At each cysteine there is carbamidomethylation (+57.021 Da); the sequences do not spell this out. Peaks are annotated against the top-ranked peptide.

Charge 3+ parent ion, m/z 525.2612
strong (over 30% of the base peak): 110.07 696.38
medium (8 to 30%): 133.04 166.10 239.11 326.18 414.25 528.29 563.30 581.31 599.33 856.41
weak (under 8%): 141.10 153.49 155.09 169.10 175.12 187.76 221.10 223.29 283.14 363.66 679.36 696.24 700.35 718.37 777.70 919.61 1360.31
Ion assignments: 110.07 (imm. H), 133.04 (imm. C(cam)), 141.10 (internal PA-28), 169.10 (internal PA), 175.12 (y1), 221.10 (b2-18), 239.11 (b2), 283.14 (internal PAN), 326.18 (y3-17), 414.25 (y4), 528.29 (y5), 563.30 (b5-18), 581.31 (b5), 599.33 (y6), 679.36 (y7-17), 696.38 (y7), 700.35 (b6-18), 718.37 (b6), 856.41 (y8)
Proposed sequence: HTTIQHCPANAPAR [99%]
PTMs: only the fixed ones | Elemental formula: C65H104N24O20S | Calculated monoisotopic mass: 1572.7579 Da | Precursor error: +2.4 ppm | Bond coverage: 8 of 13 | Order not shown by the fragments: H1-T2, T3-Q5, A11-A13

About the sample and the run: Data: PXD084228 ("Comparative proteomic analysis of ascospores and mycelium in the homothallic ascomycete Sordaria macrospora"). The origin of the sample is Sordaria macrospora. Digest: trypsin. Data were collected with HCD fragmentation on Q Exactive HF.